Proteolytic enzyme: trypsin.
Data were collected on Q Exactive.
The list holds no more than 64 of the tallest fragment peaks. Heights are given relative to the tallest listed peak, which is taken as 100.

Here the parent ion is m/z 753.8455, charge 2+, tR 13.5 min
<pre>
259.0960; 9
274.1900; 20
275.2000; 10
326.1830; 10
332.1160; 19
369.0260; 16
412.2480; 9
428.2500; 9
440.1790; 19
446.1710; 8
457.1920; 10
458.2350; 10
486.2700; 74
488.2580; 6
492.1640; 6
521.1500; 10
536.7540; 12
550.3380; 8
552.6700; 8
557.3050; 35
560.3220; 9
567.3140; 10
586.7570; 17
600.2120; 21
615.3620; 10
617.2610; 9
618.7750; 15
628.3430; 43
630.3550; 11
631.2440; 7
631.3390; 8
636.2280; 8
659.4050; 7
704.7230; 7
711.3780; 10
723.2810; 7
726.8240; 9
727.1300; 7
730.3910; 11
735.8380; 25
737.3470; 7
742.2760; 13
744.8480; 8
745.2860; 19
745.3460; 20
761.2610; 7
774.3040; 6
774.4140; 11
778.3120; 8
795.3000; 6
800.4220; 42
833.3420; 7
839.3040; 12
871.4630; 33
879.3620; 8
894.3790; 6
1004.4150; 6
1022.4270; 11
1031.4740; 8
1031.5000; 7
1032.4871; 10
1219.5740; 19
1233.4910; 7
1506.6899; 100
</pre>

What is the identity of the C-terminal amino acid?
Arginine, symbol R.

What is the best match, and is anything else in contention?
TGESTC[+57.0215]AATAAPDVR
Estimated probability: 99%
Alternative assignments: none in contention

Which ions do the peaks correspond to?
274.1900 → y2
486.2700 → y4
557.3050 → y5
628.3430 → y6
636.2280 → b6
711.3780 → y7-H2O
744.8480 → p-H2O++
745.3460 → p-NH3++
778.3120 → b8
800.4220 → y8
871.4630 → y9
879.3620 → b9
1031.5000 → y10
1219.5740 → y12
1233.4910 → b13
1506.6899 → p

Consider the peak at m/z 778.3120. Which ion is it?
The peak at m/z 778.3120 belongs to b8, i.e. the first 8 residues (TGESTCAA), charge 1+.

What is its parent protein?
Uncharacterized protein (CHLRE_13g564400v5, A8HRH3), residues 94 to 108.

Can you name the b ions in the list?
b6, b8, b9 and b13.

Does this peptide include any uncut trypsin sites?
Zero.